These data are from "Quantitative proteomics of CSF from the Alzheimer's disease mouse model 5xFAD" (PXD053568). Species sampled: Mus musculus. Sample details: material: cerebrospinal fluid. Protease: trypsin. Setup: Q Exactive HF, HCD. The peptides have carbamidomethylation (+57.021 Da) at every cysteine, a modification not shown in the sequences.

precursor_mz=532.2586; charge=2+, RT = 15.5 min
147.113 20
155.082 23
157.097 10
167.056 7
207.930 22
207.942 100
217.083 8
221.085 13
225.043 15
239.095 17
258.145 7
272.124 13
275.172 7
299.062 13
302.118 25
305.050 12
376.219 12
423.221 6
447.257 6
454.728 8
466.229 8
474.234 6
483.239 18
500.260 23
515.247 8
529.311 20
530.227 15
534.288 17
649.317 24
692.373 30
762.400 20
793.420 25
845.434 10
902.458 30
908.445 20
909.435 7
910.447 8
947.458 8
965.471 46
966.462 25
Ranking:
1) PGM[+15.9949]IDSATQK, probability 99%
PTMs: oxidation on M3
Intensity explained: 39%
Backbone bonds with an ion: 9 of 9
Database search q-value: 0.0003
Protein's organism: Mus musculus
Order not fixed by the main ion series: none
Fragment assignments:
147.113: y1
155.082: b2
258.145: y2-NH3
275.172: y2
302.118: b3
376.219: y3
447.257: y4
466.229: b5-CH4SO
500.260: precursor-CH4SO++
530.227: b5
534.288: y5
649.317: y6
762.400: y7
845.434: y8-CH4SO
902.458: y9-CH4SO
909.435: y8
966.462: y9